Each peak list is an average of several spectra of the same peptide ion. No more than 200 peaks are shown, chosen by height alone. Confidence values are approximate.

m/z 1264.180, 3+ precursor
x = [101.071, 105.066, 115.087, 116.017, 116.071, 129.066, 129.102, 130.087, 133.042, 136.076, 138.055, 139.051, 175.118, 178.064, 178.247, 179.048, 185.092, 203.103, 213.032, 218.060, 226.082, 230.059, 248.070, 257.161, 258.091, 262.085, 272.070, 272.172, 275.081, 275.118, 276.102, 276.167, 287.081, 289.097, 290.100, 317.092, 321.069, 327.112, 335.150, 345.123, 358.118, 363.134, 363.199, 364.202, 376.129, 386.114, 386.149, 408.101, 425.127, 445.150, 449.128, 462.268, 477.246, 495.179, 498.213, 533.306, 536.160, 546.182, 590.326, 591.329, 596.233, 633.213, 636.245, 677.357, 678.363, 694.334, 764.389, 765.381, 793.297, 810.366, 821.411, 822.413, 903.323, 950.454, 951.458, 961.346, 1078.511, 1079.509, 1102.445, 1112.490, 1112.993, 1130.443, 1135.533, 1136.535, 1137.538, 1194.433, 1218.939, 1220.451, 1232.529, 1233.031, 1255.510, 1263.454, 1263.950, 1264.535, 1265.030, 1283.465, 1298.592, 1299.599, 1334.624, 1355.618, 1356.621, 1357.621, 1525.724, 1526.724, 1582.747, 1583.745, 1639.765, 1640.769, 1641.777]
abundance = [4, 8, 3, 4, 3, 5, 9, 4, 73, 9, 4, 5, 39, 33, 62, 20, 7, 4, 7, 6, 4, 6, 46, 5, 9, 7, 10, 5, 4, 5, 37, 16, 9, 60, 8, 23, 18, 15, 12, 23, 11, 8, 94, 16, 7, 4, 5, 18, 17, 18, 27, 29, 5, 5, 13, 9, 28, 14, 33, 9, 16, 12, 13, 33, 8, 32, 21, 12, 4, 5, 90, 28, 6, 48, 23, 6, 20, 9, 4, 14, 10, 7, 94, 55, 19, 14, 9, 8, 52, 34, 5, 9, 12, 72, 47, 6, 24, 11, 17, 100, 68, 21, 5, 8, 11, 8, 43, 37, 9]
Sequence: SC[+57.0215]C[+57.0215]QPSC[+57.0215]YQTSSC[+57.0215]GTGC[+57.0215]GIGGGIGYGQEGSSGAVSTR [very high]
Modified residues: carbamidomethylation on C2, carbamidomethylation on C3, carbamidomethylation on C7, carbamidomethylation on C13 and carbamidomethylation on C17 | Chemical formula: C147H232N48O60S5 | Calculated monoisotopic mass: 3789.5182 Da | Order not fixed by the main ion series: S1-C2, S6-I19, G22-I23
Identified fragments: {"101.071": "Q immonium", "129.066": "int(GA)", "133.042": "C(cam) immonium", "136.076": "Y immonium", "175.118": "y1+", "185.092": "int(PS)", "218.060": "int(C[+57.0215]G)", "230.059": "b2-H2O+", "248.070": "b2+", "275.081": "int(GC[+57.0215]G)", "276.167": "y2+", "289.097": "int(C[+57.0215]Q)", "290.100": "int(C[+57.0215]Q) iso1", "321.069": "int(C[+57.0215]C[+57.0215])", "327.112": "int(PSC[+57.0215]-H2O)", "345.123": "int(PSC[+57.0215])", "363.199": "y3+", "364.202": "y3+ iso1", "376.129": "int(C[+57.0215]GTG)", "386.149": "int(C[+57.0215]QP)", "408.101": "b3+", "449.128": "int(C[+57.0215]C[+57.0215]Q)", "462.268": "y4+", "533.306": "y5+", "536.160": "b4+", "546.182": "int(C[+57.0215]C[+57.0215]QP)", "590.326": "y6+", "591.329": "y6+ iso1", "633.213": "b5+", "636.245": "int(PSC[+57.0215]YQ)", "677.357": "y7+", "678.363": "y7+ iso1", "764.389": "y8+", "765.381": "y8+ iso1", "821.411": "y9+", "822.413": "y9+ iso1", "950.454": "y10+", "951.458": "y10+ iso1", "1078.511": "y11+", "1079.509": "y11+ iso1", "1135.533": "y12+", "1136.535": "y12+ iso1", "1137.538": "y12+ iso2", "1298.592": "y13+", "1299.599": "y13+ iso1", "1355.618": "y14+", "1356.621": "y14+ iso1", "1357.621": "y14+ iso2", "1525.724": "y16+", "1526.724": "y16+ iso1", "1582.747": "y17+", "1583.745": "y17+ iso1", "1639.765": "y18+", "1640.769": "y18+ iso1", "1641.777": "y18+ iso2"}

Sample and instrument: The biological source of the sample is Homo sapiens. These are HCD spectra.